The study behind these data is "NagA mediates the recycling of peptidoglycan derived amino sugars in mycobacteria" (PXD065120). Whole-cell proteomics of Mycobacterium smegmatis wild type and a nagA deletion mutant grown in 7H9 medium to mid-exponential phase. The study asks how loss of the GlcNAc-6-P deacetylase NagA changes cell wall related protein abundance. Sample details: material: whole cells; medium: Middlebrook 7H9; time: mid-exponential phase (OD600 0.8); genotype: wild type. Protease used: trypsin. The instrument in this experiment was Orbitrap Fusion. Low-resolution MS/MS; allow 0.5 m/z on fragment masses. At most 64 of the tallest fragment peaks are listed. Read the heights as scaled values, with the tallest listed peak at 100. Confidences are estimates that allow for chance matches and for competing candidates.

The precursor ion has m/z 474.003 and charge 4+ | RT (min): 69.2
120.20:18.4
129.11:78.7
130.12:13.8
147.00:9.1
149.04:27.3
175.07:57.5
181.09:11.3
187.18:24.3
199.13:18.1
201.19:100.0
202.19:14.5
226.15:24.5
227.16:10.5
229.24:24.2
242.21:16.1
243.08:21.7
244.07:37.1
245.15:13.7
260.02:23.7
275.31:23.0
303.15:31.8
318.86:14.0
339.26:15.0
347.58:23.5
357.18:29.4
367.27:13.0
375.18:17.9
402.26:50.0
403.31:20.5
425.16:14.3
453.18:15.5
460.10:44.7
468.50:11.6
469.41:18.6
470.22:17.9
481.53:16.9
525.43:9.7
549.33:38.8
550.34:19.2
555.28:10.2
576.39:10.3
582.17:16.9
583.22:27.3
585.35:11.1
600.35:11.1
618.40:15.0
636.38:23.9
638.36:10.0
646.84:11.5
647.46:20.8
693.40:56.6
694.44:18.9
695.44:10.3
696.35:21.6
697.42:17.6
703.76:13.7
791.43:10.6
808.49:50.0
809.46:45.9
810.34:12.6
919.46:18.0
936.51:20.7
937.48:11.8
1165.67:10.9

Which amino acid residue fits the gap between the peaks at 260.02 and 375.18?
Between the peaks lies a gap of 115.16, matching aspartate (D), for which the residue mass is 115.03.

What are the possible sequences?
MQDILKDIQDGSFVKR [very strong]

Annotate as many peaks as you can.
immonium F: 120.20
y1: 175.07
b2-NH3: 243.08
b2: 260.02
y4²⁺: 275.31
y2: 303.15
y5²⁺: 318.86
b3: 375.18
y3: 402.26
y9²⁺: 525.43
y4: 549.33
b5-H2O or y10²⁺: 583.22
y5-H2O: 618.40
y5: 636.38
y11²⁺: 646.84
y6: 693.40
y6 isotope: 694.44
y7-NH3: 791.43
y7: 808.49
y8-NH3: 919.46
y8: 936.51
y8 isotope: 937.48

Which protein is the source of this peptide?
Ketol-acid reductoisomerase (NADP(+)) (ilvC, A0QUX8), residues 276 to 291.

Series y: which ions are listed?
y1, y2, y3, y4, y5, y6, y7, y8, y9 and y11.

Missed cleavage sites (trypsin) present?
Missed cleavage count: 2; located after K6 and K15.

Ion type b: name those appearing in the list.
b2 and b3.